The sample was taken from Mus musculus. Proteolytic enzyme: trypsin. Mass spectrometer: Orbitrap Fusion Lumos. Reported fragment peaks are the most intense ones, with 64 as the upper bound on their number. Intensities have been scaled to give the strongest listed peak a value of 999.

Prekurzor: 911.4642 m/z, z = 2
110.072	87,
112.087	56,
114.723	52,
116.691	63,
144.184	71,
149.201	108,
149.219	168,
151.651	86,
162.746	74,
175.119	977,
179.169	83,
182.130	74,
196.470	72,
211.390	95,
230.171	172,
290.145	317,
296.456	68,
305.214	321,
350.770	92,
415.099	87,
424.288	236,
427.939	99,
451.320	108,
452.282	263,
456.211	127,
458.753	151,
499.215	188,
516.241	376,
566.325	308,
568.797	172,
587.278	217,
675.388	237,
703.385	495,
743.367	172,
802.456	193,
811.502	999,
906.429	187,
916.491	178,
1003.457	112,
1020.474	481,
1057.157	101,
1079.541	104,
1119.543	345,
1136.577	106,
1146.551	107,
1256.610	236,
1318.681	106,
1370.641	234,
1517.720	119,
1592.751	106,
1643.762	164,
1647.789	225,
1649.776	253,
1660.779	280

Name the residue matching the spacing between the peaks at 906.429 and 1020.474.
The separation is 114.045, consistent with asparagine (N) at residue mass 114.043.

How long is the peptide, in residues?
13 residues in total.

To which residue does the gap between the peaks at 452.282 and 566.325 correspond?
The residue mass of asparagine (N) is 114.043, which matches the gap of 114.043.

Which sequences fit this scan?
(+304.21)-FNHVNYGVAPEDR [firm]

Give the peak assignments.
175.119 -> y1, 703.385 -> b3, 1020.474 -> y9, 516.241 -> y4, 1119.543 -> y10, 305.214 -> intact tag, 290.145 -> y2, 566.325 -> b2, 452.282 -> b1, 675.388 -> a3, 1256.610 -> y11, 424.288 -> a1, 1370.641 -> y12, 587.278 -> y5, 802.456 -> b4, 499.215 -> y4-NH3, 906.429 -> y8, 916.491 -> b5, 568.797 -> b7(2+), 743.367 -> y7, 1003.457 -> y9-NH3, 1136.577 -> b7, 110.072 -> imm. H, 112.087 -> imm. R-NH3